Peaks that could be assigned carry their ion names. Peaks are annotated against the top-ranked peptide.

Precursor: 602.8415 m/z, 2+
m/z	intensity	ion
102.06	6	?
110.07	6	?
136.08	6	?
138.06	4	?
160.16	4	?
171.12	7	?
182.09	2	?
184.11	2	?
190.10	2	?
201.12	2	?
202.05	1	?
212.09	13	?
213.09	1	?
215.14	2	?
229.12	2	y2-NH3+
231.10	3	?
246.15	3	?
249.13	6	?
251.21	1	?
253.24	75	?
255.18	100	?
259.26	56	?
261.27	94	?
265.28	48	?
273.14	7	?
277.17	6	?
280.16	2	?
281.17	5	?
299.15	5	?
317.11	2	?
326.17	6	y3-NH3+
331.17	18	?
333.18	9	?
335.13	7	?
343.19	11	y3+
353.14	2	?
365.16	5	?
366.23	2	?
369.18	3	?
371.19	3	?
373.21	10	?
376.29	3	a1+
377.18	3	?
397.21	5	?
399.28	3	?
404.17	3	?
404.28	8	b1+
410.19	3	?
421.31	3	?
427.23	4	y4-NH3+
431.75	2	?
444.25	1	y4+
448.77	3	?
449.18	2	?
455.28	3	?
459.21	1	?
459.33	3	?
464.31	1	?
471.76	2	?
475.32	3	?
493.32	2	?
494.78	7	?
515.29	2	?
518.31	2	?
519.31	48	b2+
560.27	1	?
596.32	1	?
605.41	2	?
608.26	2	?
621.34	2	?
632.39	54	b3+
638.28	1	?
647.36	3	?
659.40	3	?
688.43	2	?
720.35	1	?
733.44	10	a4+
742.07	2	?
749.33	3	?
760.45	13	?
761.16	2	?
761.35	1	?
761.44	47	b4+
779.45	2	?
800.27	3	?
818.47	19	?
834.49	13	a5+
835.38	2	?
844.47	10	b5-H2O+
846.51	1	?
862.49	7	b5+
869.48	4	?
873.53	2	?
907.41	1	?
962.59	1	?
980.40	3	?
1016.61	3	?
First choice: (tmtpro)-VDIETPNL (95%)
Modified residues: a TMTpro tag on the N-terminus | Elemental formula: C47[13C]7H90N10[15N]2O18 | Theoretical neutral mass: 1203.6672 Da | Error: +1.1 ppm | Explained intensity: 25% | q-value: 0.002 | Termini: one end was not made by the enzyme | Residues whose order the peaks leave open: P6-L8

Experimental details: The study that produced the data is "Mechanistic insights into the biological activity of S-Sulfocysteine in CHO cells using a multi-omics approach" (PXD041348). Sampled organism(s): Cricetulus griseus. Sample conditions: run type: fraction series; strain: CHO-K1 GS; material: cells; extract: tryptic peptides, high pH reversed-phase fraction; fraction: fraction 1. Proteins were proteolysed with trypsin. Source instrument: timsTOF Pro.